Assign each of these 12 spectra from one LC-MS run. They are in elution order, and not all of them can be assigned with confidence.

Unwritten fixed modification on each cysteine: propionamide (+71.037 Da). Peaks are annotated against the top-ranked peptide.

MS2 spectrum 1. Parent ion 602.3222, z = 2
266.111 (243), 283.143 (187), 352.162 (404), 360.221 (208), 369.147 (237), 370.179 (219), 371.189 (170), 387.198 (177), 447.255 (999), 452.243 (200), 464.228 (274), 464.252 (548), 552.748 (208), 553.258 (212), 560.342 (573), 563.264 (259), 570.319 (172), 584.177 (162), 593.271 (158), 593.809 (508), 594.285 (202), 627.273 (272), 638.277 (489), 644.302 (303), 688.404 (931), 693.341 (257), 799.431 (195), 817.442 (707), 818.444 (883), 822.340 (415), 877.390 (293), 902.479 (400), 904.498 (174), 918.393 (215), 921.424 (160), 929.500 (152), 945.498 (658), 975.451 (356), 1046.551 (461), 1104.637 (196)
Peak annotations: 360.221 = y3; 447.255 = y4; 560.342 = y5; 688.404 = y6; 817.442 = y7; 945.498 = y8; 1046.551 = y9; 387.198 = b3; 644.302 = b5; 799.431 = y7-H2O; 464.252 = y8-H2O(2+); 370.179 = b3-NH3; 627.273 = b5-NH3; 593.809 = p-NH3(2+)
Peptide: R(cit)TQEQISNVK, secure
Protein match: Isoform 2 of Nebulette (NEBL, O76041-2) | Taxon: Homo sapiens | Residues whose order the peaks leave open: N8-K10

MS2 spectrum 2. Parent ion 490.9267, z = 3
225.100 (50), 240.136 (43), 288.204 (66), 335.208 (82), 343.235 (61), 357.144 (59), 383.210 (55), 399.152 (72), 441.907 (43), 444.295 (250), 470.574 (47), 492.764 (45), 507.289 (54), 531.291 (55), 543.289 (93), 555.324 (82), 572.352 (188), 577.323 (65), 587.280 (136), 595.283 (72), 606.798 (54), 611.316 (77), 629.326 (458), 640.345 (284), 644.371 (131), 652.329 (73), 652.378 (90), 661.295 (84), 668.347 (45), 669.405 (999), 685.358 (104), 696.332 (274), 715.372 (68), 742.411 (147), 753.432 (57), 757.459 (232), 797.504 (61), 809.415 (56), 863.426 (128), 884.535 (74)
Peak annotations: 288.204 = y2; 444.295 = y4; 572.352 = y5; 669.405 = y6; 335.208 = y6(2+); 797.504 = y7; 884.535 = y8; 507.289 = y9(2+); 577.323 = y11(2+); 685.358 = y13(2+); 555.324 = y5-NH3; 652.378 = y6-NH3; 357.144 = b4-H2O
Peptide: TDTGT(-h2o)ESKPQGVIR, favoured / TDTGTE(-h2o)SKPQGVIR, outside chance / TDT(-h2o)GTESKPQGVIR, outside chance
Protein match: Ankyrin-2 (ANK2, Q01484) | Taxon: Homo sapiens

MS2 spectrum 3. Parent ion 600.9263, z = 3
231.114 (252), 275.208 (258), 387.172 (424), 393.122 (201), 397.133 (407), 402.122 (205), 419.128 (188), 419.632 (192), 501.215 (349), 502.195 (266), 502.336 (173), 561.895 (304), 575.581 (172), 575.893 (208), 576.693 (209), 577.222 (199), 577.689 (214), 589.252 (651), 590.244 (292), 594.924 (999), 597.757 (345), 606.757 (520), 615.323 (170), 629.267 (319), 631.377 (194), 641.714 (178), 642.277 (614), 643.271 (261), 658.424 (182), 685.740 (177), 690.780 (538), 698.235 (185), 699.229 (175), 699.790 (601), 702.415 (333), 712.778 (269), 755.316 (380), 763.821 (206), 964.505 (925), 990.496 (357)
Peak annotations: 275.208 = y2; 502.336 = y4; 631.377 = y5; 702.415 = y6; 964.505 = y8; 615.323 = y11(2+); 419.128 = b7(2+); 690.780 = y12-NH3(2+); 387.172 = b3-NH3; 576.693 = b10-H2O(2+); 698.235 = b12-H2O(2+); 594.924 = p-H2O(3+); 419.632 = b7(2+) isotope
Peptide: QFQDAGHFDAENIKK, carrying an iron(III) ion in place of three protons (+52.911 Da) at an undetermined site, uncertain

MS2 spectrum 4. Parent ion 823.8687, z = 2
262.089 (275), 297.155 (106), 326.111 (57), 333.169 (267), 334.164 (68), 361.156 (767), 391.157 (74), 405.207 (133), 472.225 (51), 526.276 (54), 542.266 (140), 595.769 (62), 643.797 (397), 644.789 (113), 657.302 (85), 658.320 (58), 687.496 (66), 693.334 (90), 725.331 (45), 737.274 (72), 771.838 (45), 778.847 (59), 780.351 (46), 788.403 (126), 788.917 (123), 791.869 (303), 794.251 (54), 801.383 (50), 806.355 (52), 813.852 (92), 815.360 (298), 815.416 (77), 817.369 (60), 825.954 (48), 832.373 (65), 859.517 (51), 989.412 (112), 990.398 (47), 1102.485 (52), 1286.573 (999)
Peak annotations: 405.207 = y3; 542.266 = y4; 657.302 = y5; 815.360 = y7; 989.412 = y8; 1102.485 = y9; 1286.573 = y11; 643.797 = y11(2+); 693.334 = y12(2+); 262.089 = b2; 361.156 = b3; 658.320 = b6; 832.373 = b7; 297.155 = b3-CH4SO; 791.869 = p-CH4SO(2+); 472.225 = int(PSLC)
Peptide: M(ox)NVPSLCGTDHTER, secure
Protein match: Protein kinase C beta type (PRKCB, P05771) | Taxon: Homo sapiens | Residues whose order the peaks leave open: M1-N2, P4-S5, G8-T9, T12-R14

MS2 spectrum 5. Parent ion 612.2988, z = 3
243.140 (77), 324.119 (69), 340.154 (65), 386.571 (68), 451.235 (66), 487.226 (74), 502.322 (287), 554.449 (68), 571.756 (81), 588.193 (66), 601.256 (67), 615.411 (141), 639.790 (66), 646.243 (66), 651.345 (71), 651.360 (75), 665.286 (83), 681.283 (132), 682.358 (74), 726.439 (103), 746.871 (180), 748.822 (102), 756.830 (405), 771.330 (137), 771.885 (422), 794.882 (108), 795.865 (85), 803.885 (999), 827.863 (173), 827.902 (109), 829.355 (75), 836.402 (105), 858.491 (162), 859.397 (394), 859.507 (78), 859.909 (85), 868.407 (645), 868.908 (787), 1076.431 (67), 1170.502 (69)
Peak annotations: 502.322 = y4; 615.411 = y5; 858.491 = y7; 746.871 = y12(2+); 803.885 = y13(2+); 868.407 = y14(2+); 726.439 = y6-NH3; 771.885 = y13-CH4SO(2+); 794.882 = y13-H2O(2+); 836.402 = y14-CH4SO(2+); 859.397 = y14-H2O(2+); 868.908 = y14(2+) isotope
Peptide: VENEDM(ox)N(deam)KDQILLEK, favoured / VEN(deam)EDM(ox)NKDQILLEK, outside chance
Protein match: Septin-2 (SEPTIN2, Q15019) | Taxon: Homo sapiens

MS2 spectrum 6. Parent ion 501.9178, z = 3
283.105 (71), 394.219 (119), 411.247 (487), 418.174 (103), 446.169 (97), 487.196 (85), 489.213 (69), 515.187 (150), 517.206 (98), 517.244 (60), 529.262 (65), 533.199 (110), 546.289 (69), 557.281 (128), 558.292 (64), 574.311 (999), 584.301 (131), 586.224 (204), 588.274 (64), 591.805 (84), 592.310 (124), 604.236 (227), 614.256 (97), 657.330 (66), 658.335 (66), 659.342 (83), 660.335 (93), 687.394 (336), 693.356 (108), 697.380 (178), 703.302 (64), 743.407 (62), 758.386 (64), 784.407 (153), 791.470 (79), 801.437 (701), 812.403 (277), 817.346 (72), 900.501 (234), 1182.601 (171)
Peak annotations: 411.247 = y3; 574.311 = y4; 687.394 = y5; 801.437 = y6; 900.501 = y7; 659.342 = y12(2+); 533.199 = b6; 604.236 = b7; 703.302 = b8; 817.346 = b9; 394.219 = y3-NH3; 557.281 = y4-NH3; 784.407 = y6-NH3; 515.187 = b6-H2O; 586.224 = b7-H2O
Peptide: DAYS(-h2o)GGAVNLYHVR, favoured / D(-h2o)AYSGGAVNLYHVR, outside chance
Protein match: Proteasome subunit beta type-5 (PSMB5, P28074) | Taxon: Homo sapiens

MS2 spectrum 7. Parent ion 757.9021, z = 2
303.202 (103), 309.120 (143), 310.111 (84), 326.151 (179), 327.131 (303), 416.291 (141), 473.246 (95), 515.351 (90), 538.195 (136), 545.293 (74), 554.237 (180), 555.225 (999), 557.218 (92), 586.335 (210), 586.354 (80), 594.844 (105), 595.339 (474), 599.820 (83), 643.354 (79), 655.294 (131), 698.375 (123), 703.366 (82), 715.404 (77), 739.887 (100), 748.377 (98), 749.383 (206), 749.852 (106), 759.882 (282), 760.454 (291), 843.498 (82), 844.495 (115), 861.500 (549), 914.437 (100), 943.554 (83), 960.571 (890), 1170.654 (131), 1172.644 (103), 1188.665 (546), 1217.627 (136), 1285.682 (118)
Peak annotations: 303.202 = y3; 416.291 = y4; 515.351 = y5; 760.454 = y8; 861.500 = y9; 960.571 = y10; 1188.665 = y12; 594.844 = y12(2+); 1285.682 = y13; 643.354 = y13(2+); 327.131 = b3; 555.225 = b5; 843.498 = y9-H2O; 943.554 = y10-NH3; 1170.654 = y12-H2O; 698.375 = y14-H2O(2+); 309.120 = b3-H2O; 538.195 = b5-NH3; 749.383 = p-NH3(2+)
Peptide: TQN(-nh3)PMVTGTSVLGVK, favoured / TQ(-nh3)NPMVTGTSVLGVK, outside chance

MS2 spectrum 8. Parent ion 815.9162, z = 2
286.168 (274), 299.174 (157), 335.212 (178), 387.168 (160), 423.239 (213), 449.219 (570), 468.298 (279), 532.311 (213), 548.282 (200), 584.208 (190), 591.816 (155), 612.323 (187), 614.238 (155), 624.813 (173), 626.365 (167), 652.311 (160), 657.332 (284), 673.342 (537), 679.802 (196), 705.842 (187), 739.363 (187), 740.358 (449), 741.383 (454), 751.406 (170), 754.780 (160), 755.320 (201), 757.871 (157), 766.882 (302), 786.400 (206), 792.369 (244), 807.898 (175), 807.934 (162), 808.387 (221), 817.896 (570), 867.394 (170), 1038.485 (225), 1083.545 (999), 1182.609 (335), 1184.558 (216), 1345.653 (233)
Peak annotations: 468.298 = y4; 626.365 = y6; 741.383 = y7; 1083.545 = y10; 1182.609 = y11; 591.816 = y11(2+); 1345.653 = y12; 673.342 = y12(2+); 449.219 = b3; 548.282 = b4; 757.871 = y13-NH3(2+); 423.239 = int(THIA)
Peptide: VWYVS(fo)NIDGTHIAK, uncertain

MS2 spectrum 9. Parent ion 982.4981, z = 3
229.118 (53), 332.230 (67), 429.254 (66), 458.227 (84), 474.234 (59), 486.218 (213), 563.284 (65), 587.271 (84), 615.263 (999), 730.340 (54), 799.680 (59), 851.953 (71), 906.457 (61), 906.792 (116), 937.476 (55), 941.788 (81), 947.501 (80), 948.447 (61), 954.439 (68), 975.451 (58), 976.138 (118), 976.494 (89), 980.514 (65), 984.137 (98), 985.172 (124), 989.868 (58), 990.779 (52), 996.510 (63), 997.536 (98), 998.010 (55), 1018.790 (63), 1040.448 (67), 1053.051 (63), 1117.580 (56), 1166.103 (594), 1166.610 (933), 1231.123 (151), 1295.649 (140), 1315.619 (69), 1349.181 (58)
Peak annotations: 332.230 = y3; 851.953 = y15(2+); 996.510 = y18(2+); 1053.051 = y19(2+); 1117.580 = y20(2+); 1166.103 = y21(2+); 906.457 = y24(3+); 229.118 = b2; 486.218 = b4; 615.263 = b5; 954.439 = b8; 937.476 = y17-NH3(2+); 976.494 = p-H2O(3+); 906.792 = y24(3+) isotope; 1166.610 = y21(2+) isotope
Peptide: VEEQEPELTSTPN(deam)FVVEVIKNDDGKK, uncertain / VEEQEPELTSTPNFVVEVIKN(deam)DDGKK, uncertain

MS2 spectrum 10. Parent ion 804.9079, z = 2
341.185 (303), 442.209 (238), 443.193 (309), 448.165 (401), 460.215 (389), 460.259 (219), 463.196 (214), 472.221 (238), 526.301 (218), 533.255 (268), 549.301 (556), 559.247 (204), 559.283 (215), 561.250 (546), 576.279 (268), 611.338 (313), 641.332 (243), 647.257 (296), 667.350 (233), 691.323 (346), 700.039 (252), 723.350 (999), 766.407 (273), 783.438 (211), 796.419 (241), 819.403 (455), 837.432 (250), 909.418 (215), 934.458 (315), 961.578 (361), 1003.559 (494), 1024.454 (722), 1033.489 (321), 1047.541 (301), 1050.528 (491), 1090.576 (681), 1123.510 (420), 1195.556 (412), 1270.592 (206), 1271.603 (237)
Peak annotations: 460.215 = y4; 559.283 = y5; 576.279 = b5; 723.350 = b6; 1050.528 = b9; 443.193 = y4-NH3; 641.332 = y6-NH3; 559.247 = b5-NH3; 819.403 = b7-NH3; 1033.489 = b9-NH3
Peptide: NANLYFLDVVQQAN, probable
Protein match: Exocyst complex component 5 (EXOC5, O00471) | Taxon: Homo sapiens | Residues whose order the peaks leave open: N1-Y5, L7-V9, Q11-N14

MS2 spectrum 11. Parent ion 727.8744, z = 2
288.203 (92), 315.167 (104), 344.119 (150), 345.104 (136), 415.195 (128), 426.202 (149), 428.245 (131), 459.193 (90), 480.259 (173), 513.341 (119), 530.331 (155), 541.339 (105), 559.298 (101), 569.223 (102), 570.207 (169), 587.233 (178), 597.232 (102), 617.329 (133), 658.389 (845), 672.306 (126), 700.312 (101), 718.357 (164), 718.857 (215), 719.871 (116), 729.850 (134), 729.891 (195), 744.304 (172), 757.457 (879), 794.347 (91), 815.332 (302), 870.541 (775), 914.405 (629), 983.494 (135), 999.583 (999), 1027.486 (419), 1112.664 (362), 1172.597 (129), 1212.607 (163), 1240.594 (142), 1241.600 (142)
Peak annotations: 597.232 = y5; 744.304 = y6; 815.332 = y7; 914.405 = y8; 1027.486 = y9; 315.167 = b4; 428.245 = b5; 541.339 = b6; 1240.594 = b12; 513.341 = a6; 1212.607 = a12; 718.857 = p-H2O(2+); 1241.600 = b12 isotope
Peptide: LGGSLIVAFEGCPV and a sodium ion in place of a proton (+21.982 Da), position not fixed by the fragments, probable
Protein match: Destrin (DSTN, P60981) | Taxon: Homo sapiens

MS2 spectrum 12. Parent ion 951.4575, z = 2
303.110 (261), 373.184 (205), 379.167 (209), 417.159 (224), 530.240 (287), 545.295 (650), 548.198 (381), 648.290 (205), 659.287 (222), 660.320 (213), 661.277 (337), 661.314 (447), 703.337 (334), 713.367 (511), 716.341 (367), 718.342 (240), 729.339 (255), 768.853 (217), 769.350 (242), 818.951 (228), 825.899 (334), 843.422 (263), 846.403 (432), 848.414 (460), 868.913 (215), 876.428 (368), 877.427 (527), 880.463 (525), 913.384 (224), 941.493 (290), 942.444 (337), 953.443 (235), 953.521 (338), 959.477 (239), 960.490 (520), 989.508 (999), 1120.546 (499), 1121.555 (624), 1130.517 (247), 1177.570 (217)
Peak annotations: 913.384 = y8; 713.367 = b6; 876.428 = b7; 989.508 = b8; 1120.546 = b9; 1177.570 = b10; 768.853 = b13(2+); 868.913 = b15(2+); 942.444 = p-H2O(2+); 769.350 = b13(2+) isotope; 1121.555 = b9 isotope
Peptide: VHTFLDYIMGGCQISF, probable
Protein match: Copine-6 (CPNE6, O95741) | Taxon: Homo sapiens | Residues whose order the peaks leave open: V1-D6, G11-Q13, I14-S15

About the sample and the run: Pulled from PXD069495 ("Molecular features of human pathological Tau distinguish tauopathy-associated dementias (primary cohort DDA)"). Biological source: Homo sapiens. Experimental condition: material: cerebral cortex; clinical group: chronic traumatic encephalopathy; extract: sarkosyl-insoluble fraction. Protein digestion was performed with trypsin. The mass spectrometer was timsTOF Pro.